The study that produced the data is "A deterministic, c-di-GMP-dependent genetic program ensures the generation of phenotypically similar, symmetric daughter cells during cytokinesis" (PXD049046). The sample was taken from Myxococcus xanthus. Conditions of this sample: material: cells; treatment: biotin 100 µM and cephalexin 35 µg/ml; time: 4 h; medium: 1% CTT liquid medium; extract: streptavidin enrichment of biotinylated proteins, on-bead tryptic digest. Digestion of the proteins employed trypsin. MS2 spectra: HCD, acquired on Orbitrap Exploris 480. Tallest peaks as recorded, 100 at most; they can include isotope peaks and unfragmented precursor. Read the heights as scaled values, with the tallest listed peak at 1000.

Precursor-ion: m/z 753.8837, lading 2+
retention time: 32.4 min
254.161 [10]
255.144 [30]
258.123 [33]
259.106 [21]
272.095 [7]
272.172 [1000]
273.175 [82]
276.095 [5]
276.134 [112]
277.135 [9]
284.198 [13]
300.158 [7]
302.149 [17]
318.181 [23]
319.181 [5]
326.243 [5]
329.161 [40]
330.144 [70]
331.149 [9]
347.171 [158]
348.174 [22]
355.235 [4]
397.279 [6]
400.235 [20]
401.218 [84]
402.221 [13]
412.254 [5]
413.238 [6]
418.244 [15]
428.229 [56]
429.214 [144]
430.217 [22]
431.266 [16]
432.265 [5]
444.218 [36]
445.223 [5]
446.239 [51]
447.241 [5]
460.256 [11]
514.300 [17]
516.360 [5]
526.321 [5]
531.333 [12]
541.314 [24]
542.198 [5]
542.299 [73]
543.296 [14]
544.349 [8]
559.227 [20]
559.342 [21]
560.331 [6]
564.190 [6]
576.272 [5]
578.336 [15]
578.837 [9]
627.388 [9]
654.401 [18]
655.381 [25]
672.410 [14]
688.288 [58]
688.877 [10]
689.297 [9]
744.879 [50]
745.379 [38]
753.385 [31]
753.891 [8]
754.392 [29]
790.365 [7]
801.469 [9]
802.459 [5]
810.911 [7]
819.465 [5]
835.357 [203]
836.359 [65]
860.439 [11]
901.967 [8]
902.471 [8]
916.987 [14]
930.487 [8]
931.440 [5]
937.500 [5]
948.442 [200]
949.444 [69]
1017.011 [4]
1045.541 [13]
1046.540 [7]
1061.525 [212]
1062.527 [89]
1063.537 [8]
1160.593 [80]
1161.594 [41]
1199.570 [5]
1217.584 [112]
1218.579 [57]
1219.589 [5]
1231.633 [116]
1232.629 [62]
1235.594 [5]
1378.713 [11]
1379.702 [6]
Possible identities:
* QFAVLLFEDGDPR	near certain, 99%
PTMs: none
Elemental formula: C69H103N17O21
Calculated monoisotopic mass: 1505.7514 Da
Mass error: +0.9 ppm
Explained intensity: 87%
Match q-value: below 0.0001
Protein match: DUF6484 domain-containing protein (MXAN_2094, Q1DAK1)
Observed mass: 1505.753 Da
Peak assignments: [(254.161, "y2-H2O"), (255.144, "y2-NH3"), (258.123, "b2-H2O"), (259.106, "b2-NH3"), (272.172, "y2"), (273.175, "y2 M+1"), (276.134, "b2"), (277.135, "b2 M+1"), (284.198, "int(AVL)"), (318.181, "int(FAV)"), (326.243, "int(VLL)"), (329.161, "b3-H2O"), (330.144, "b3-NH3"), (331.149, "b3-NH3 M+1"), (347.171, "b3"), (348.174, "b3 M+1"), (397.279, "int(AVLL)"), (418.244, "a4"), (428.229, "b4-H2O"), (429.214, "b4-NH3"), (430.217, "b4-NH3 M+1"), (431.266, "int(FAVL)"), (444.218, "y4"), (445.223, "y4 M+1"), (446.239, "b4"), (447.241, "b4 M+1"), (541.314, "b5-H2O"), (542.299, "b5-NH3"), (654.401, "b6-H2O"), (655.381, "b6-NH3"), (672.410, "b6"), (688.288, "y6"), (689.297, "y6 M+1"), (744.879, "p-H2O^2"), (745.379, "p-H2O^2 M+1"), (801.469, "b7-H2O"), (835.357, "y7"), (836.359, "y7 M+1"), (948.442, "y8"), (949.444, "y8 M+1"), (1045.541, "b9-H2O"), (1046.540, "b9-H2O M+1"), (1061.525, "y9"), (1062.527, "y9 M+1"), (1063.537, "y9 M+2"), (1160.593, "y10"), (1161.594, "y10 M+1"), (1217.584, "b11-H2O"), (1218.579, "b11-H2O M+1"), (1219.589, "b11-H2O M+2"), (1231.633, "y11"), (1232.629, "y11 M+1"), (1235.594, "b11")]